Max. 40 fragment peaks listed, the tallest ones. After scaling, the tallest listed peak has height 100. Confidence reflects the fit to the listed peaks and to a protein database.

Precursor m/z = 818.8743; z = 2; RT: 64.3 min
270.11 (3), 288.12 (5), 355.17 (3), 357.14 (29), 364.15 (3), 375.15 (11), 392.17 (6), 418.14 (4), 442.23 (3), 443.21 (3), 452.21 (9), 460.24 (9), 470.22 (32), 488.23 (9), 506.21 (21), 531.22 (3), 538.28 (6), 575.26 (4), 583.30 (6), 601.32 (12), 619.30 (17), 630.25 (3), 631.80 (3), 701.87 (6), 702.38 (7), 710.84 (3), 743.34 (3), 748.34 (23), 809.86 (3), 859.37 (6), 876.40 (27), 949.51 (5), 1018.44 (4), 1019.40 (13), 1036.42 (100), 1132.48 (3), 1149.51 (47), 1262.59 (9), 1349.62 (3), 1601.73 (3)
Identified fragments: y3 +C(+57.02)GR at 392.17, y4 +N at 506.21, y5 +L at 619.30, y6 +E at 748.34, y7 +Q at 876.40, y8 +C(+57.02) at 1036.42, y9 +I at 1149.51, y9++ at 575.26, y10 +L at 1262.59, y10++ at 631.80, y11 +S at 1349.62, y12++ +A at 710.84, b3 +DTA at 288.12, b4 +S at 375.15, b5 +L at 488.23, b6 +I at 601.32, b9 +C(+57.02)QE at 1018.44, y7-NH3 at 859.37, y8-NH3 at 1019.40, y9-NH3 at 1132.48, b3-H2O at 270.11, b4-H2O at 357.14, b5-H2O at 470.22, b6-H2O at 583.30, b7-H2O at 743.34, parent-H2O++ at 809.86, int(C(+57.02)QE) at 418.14, int(IC(+57.02)QE) at 531.22
Proposed sequence: DTASLIC(+57.02)QELNC(+57.02)GR
Est. probability: 99%
Formula: C64H109N21O25S2
Calculated monoisotopic mass: 1635.7345 Da
Error: -0.3 ppm
Explained intensity: 87%
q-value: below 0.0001
Observed mass: 1635.734 Da

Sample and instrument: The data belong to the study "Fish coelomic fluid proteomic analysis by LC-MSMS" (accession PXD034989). Enzyme used for proteolysis: trypsin. Instrument used: timsTOF Pro.